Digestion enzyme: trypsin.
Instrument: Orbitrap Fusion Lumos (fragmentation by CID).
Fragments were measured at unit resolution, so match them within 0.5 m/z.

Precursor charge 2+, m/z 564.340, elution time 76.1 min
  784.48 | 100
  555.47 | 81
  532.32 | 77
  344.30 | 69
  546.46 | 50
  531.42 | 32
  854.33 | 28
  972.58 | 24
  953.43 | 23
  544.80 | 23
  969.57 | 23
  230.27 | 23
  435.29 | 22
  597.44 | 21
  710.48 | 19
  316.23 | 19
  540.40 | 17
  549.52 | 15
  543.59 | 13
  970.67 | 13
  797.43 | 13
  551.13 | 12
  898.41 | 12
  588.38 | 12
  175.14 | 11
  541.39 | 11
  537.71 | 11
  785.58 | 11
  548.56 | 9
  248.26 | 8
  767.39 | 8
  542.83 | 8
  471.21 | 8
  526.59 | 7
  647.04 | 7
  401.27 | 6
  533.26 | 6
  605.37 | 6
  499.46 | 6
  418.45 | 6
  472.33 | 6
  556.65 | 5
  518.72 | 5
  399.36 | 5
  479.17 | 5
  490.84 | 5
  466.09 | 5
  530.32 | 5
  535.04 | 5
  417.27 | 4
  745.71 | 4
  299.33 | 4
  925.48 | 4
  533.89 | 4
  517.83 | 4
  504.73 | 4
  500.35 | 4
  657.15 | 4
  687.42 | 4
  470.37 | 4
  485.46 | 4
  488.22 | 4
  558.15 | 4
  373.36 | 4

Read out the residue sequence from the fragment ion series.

The precursor at m/z 564.340, charge 2+, has a neutral mass of 1126.665 Da.

From the C-terminus, the y series, with water plus one proton (19.018) as its origin:
y1 175.14: +156.12 = R
y? 418.45: +243.31 = a gap that fits D + Q, or E + N, or G + W, or R + S (order open)
y? 531.42: +112.97 = L/I
y? 588.38: +56.96 = G
y? 687.42: +99.04 = V
y? 784.48: +97.06 = P
Last y ion to MH+: 343.19 = N with the terminal +229.16

b fragments, read from the N-terminus, starting with one proton (1.007):
b1 344.30: +343.29 = N with the terminal +229.16
b3 540.40: +196.10 = a gap that fits P + V (order open)
b4 597.44: +57.04 = G
b5 710.48: +113.04 = L/I
b6 797.43: +86.95 = S
b7 854.33: +56.90 = G
b8 953.43: +99.10 = V
MH+ - H2O - last b ion: 156.23 = R

The matched sequence, (+229.16)-NPVGLSGVR, has a theoretical mass of 1126.666 Da. The mass differences alone cannot distinguish L from I.

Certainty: 99%
Assigned peaks:
ion	m/z
y8	784.48
precursor-H2O++	555.47
b1	344.30
y5	531.42
b7	854.33
b8	953.43
b4	597.44
b5	710.48
a1	316.23
b3	540.40
b6	797.43
y6	588.38
y1	175.14
y8 isotope	785.58
y8-NH3	767.39
y4-NH3	401.27
y4	418.45
y7	687.42